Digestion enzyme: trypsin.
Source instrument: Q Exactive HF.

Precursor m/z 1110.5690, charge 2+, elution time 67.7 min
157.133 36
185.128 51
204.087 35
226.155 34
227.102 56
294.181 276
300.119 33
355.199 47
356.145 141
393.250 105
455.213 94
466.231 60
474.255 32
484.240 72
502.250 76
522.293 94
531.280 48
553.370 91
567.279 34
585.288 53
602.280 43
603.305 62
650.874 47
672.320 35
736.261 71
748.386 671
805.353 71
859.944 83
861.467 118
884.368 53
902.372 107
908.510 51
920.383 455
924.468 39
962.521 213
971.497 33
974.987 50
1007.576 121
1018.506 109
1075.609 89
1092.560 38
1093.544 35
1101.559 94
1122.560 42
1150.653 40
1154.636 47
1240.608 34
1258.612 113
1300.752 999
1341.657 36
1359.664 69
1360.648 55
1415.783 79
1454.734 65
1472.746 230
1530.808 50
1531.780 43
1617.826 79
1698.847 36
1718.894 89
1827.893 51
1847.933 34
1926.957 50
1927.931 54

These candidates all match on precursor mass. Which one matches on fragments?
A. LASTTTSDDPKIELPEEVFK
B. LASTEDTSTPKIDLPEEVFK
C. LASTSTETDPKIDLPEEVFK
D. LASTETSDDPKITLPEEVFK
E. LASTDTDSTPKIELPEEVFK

Answer: D
In terms of matched b and y ions, the counts are 16 for A, 20 for B, 16 for C, 29 for D and 15 for E.

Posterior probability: 99%
Peak assignments:
mz,ion
157.133,a_2
185.128,b_2
226.155,internal-PK
227.102,internal-PE
294.181,y_2
355.199,b_4-18
356.145,internal-PEE
393.250,y_3
455.213,internal-PEEV
474.255,a_5
484.240,b_5-18
502.250,b_5
522.293,y_4
553.370,internal-PKITL
585.288,b_6-18
602.280,internal-PEEVF
603.305,b_6
650.874,y_11^2
672.320,b_7-18
748.386,y_6
805.353,b_8
859.944,y_15^2
861.467,y_7
902.372,b_9-18
920.383,b_9
924.468,y_16^2
962.521,y_8
974.987,y_17^2
1018.506,y_18^2
1075.609,y_9
1101.559,precursor-18^2
1240.608,b_12-18
1258.612,b_12
1300.752,y_11
1341.657,b_13-18
1359.664,b_13
1415.783,y_12
1454.734,b_14-18
1472.746,b_14
1530.808,y_13
1617.826,y_14
1698.847,b_16
1718.894,y_15
1827.893,b_17
1847.933,y_16
1926.957,b_18